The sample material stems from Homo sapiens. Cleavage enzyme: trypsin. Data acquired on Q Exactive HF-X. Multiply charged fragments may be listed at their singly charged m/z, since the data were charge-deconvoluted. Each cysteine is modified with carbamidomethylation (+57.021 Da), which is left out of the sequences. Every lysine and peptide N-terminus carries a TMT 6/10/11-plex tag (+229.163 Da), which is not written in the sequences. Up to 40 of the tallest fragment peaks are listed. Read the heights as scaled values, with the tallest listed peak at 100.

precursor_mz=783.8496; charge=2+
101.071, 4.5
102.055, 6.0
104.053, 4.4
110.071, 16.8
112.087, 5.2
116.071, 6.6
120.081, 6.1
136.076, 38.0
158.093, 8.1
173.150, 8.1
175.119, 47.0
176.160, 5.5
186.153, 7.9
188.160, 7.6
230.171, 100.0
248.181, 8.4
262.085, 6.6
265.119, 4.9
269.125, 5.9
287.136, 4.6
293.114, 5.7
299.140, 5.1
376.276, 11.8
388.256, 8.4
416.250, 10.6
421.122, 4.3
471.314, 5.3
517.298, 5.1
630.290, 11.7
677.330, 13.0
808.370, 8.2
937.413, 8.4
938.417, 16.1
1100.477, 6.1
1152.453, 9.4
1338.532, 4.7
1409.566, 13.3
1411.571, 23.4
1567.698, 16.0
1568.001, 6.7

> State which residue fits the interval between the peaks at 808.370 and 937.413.
A residue mass of 129.043, that of glutamate (E), matches the observed gap of 129.043.

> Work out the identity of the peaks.
- y1 +R, 175.119
- y4 +YYE, 630.290
- b1 +W, 416.250
- b2 +T, 517.298
- b3 +C, 677.330
- b4 +M, 808.370
- b5 +E, 937.413
- b6 +Y, 1100.477
- y1-NH3, 158.093
- y2-NH3, 287.136
- a1, 388.256
- internal CME, 421.122
- imm. E, 102.055
- imm. M, 104.053
- imm. R-NH3, 112.087
- imm. Y, 136.076
- intact tag, 230.171

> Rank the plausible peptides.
{"WTCMEYYER": 0.99}

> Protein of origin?
TSC22 domain family protein 2 (TSC22D2, O75157), residues 180 to 188.

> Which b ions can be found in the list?
b1, b2, b3, b4, b5 and b6.

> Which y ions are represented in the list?
y1 and y4.